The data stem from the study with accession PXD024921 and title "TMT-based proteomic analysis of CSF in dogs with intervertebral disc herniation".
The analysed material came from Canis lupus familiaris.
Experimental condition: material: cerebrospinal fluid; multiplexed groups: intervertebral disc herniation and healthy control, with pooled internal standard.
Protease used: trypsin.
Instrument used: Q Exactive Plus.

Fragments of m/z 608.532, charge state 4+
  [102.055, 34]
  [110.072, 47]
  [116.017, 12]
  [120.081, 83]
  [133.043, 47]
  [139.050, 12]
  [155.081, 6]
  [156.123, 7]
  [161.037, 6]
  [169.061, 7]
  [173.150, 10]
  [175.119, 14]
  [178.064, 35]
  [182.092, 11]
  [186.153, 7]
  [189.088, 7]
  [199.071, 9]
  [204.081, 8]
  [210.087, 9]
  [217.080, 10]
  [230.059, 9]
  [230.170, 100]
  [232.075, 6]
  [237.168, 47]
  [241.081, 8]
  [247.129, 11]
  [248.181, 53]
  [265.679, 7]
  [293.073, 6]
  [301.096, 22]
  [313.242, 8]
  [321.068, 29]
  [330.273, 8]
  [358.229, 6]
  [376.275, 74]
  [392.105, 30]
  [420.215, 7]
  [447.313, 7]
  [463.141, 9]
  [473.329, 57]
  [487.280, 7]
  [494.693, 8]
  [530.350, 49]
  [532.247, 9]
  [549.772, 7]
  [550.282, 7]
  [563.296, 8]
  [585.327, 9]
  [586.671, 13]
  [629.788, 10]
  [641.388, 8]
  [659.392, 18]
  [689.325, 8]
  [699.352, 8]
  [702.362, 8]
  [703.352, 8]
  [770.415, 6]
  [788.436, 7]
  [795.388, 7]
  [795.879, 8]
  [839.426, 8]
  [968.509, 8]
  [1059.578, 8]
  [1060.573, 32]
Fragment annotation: 376.275 y1 +K[+229.1629] | 473.329 y2 +P | 237.168 y2^2 | 530.350 y3 +G | 265.679 y3^2 | 659.392 y4 +E | 788.436 y5 +E | 321.068 b2 +C[+57.0215]C[+57.0215] | 392.105 b3 +A | 463.141 b4 +A | 532.247 b7^2 +ENK[+229.1629] | 641.388 y4-H2O | 133.043 a1 | 293.073 a2 | 155.081 internal GP | 189.088 internal SE-CO | 199.071 internal SE-H2O | 204.081 internal C[+57.0215]A-CO | 217.080 internal SE | 232.075 internal C[+57.0215]A | 102.055 imm(E) | 120.081 imm(F) | 230.170 intact tag
Suggested sequence: C[+57.0215]C[+57.0215]AAENK[+229.1629]EGC[+57.0215]FSEEGPK[+229.1629] (confident)
Calculated monoisotopic mass: 2430.1020 Da; Cleavages seen: 9 of 16